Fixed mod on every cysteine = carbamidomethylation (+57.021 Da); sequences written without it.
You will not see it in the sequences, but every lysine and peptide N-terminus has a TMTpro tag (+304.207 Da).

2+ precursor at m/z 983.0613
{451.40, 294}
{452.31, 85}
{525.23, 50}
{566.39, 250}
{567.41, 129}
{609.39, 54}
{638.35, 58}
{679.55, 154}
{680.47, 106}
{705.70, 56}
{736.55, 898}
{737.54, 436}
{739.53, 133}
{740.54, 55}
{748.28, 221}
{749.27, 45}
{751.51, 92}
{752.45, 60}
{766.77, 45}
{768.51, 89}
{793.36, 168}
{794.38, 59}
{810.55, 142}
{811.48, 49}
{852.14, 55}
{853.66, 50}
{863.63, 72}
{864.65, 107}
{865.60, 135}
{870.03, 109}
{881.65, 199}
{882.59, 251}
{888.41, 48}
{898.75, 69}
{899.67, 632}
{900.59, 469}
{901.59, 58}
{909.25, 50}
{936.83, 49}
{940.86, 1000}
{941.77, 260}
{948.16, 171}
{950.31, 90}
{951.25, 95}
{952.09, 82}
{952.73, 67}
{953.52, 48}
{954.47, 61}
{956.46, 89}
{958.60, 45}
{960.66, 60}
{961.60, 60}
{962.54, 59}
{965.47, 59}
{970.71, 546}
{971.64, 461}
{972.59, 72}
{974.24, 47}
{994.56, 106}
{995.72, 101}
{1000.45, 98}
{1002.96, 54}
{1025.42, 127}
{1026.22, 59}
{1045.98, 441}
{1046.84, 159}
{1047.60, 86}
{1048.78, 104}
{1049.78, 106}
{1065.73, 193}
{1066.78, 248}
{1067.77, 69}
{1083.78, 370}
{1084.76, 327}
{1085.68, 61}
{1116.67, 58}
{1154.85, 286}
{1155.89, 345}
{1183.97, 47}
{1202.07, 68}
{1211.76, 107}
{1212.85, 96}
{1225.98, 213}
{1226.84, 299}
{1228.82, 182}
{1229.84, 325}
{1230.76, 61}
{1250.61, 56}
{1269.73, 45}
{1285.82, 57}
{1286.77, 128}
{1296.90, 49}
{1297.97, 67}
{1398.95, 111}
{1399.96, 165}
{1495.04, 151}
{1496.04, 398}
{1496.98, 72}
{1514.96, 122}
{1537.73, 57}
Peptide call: FVQLQHNDIDK
ID confidence: 0.95
Modified residues: only the fixed ones
Monoisotopic mass: 1964.0977 Da
Error: +5.3 ppm
Explained intensity: 7%
Bond coverage: 2 of 10
Source protein: Cytoplasmic polyadenylation element-binding protein 3 (CPEB3, Q8NE35)
Neutral mass: 1964.108 Da
Order not fixed by the main ion series: F1-I9
Peak assignments:
m/z 451.40: y_1
m/z 566.39: y_2
m/z 679.55: y_3 or b_3
m/z 974.24: p-18^2+
m/z 1286.77: y_8 or b_8
m/z 1399.96: b_9
m/z 1514.96: b_10

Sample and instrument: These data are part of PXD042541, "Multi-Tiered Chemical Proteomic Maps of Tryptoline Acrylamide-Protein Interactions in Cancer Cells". Biological source: Homo sapiens. The sample: strain: Ramos; material: cells. Cleavage enzyme: trypsin. Dissociation method: CID. Fragments were measured at unit resolution, so match them within 0.5 m/z.